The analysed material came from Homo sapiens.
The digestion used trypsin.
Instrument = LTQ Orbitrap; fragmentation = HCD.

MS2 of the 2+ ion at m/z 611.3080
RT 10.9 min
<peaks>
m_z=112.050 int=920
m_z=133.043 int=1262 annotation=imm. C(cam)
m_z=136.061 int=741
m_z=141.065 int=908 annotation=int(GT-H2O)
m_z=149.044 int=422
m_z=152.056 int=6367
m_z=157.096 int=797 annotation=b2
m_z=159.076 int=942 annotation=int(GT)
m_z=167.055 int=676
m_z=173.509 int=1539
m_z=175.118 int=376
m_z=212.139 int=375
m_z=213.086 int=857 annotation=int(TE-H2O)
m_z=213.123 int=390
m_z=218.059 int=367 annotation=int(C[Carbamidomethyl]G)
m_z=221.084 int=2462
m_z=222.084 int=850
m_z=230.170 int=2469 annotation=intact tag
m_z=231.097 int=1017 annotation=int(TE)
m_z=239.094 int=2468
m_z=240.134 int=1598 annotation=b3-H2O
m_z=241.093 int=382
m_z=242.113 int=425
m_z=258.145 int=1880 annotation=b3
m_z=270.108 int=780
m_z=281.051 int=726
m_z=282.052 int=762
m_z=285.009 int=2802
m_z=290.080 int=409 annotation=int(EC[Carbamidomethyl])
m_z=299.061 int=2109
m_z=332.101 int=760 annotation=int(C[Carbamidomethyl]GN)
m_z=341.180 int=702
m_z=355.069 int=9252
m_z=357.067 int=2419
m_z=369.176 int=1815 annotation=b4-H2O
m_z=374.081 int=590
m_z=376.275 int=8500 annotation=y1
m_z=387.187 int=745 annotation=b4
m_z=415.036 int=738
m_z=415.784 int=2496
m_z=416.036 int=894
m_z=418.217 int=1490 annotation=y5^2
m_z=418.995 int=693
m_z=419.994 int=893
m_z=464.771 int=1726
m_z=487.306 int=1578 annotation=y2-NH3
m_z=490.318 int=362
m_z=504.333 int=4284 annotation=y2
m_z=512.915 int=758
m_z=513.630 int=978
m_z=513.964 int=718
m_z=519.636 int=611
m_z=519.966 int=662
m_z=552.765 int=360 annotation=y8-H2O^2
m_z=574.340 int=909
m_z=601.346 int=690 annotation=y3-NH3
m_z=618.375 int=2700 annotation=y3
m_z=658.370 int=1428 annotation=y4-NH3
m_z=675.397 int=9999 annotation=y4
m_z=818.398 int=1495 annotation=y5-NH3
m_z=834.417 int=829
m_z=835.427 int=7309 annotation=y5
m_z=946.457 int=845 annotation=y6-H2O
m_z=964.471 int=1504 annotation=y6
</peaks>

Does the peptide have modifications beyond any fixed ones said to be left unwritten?
Yes, the peptide is modified: carbamidomethylation on C5 and a TMT 6/10/11-plex tag on K9.

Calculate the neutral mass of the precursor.
Evaluating 2 × (m/z − 1.00728) gives 1220.601 Da.

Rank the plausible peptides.
* VGTEC[Carbamidomethyl]GNQK[TMT6plex] [high]

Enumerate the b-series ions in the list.
b2, b3 and b4.

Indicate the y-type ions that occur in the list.
y1, y2, y3, y4, y5 and y6.